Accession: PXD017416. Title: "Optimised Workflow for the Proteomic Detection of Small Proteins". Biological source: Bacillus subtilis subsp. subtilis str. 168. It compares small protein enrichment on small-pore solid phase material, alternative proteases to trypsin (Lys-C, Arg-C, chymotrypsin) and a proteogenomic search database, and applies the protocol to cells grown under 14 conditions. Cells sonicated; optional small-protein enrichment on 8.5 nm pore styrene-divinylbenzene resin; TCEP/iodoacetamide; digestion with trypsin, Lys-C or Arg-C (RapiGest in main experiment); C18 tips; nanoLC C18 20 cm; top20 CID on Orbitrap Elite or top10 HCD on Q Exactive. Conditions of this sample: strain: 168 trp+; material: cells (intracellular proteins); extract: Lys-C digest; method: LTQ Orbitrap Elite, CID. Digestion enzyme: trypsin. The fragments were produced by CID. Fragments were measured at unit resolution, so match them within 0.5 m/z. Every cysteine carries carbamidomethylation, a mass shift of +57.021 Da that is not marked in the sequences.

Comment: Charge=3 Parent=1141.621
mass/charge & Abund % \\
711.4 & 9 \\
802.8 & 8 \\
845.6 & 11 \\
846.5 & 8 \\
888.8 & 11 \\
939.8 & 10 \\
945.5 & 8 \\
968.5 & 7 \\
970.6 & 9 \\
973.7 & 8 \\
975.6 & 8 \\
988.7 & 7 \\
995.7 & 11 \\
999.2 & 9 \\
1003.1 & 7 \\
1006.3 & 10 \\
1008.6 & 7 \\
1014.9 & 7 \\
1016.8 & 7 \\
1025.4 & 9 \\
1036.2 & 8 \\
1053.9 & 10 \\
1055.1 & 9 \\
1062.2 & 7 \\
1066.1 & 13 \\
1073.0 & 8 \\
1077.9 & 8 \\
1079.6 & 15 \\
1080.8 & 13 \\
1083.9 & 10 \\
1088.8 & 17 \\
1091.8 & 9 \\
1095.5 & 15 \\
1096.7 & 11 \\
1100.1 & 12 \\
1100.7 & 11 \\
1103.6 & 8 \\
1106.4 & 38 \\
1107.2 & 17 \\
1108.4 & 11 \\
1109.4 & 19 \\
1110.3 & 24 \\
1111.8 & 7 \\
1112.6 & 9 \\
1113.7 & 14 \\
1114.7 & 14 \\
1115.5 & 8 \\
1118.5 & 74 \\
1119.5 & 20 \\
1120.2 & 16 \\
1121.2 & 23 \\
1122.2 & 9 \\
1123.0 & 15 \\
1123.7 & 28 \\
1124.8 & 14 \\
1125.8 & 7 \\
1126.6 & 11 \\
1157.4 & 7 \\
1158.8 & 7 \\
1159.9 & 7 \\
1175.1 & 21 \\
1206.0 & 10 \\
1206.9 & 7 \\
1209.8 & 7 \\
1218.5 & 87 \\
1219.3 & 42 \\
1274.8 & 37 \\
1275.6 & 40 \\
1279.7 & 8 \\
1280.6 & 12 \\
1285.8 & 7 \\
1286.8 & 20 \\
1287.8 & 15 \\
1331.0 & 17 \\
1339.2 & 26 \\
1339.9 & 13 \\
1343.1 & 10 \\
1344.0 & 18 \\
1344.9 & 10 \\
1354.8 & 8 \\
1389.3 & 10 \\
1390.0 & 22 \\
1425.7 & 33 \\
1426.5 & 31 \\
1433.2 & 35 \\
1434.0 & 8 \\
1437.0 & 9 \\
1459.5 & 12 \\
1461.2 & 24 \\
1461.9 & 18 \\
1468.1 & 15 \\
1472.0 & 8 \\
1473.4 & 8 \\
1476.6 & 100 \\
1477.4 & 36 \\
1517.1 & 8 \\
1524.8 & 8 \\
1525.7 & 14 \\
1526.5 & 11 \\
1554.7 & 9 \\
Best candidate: DLSGVSSTQISLPFITAGEAGPLHLELTLTRAK
How sure: high
Modifications: none
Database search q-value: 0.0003
Protein match: Chaperone protein DnaK (dnaK, P17820)
Neutral mass: 3421.841 Da
Residues whose order the peaks leave open: D1-S3, G4-V5, T8-Q9, S11-L12, F14-I15, T16-K33
Ion assignments:
939.8: y(18)++
1118.5: y(21)++
1218.5: y(23)++
1274.8: y(24)++
1389.3: y(26)++
1433.2: y(27)++
1476.6: y(28)++
1554.7: y(30)++
1285.8: b(13)+
970.6: b(10)-H2O+
1525.7: b(30)++ or y(29)++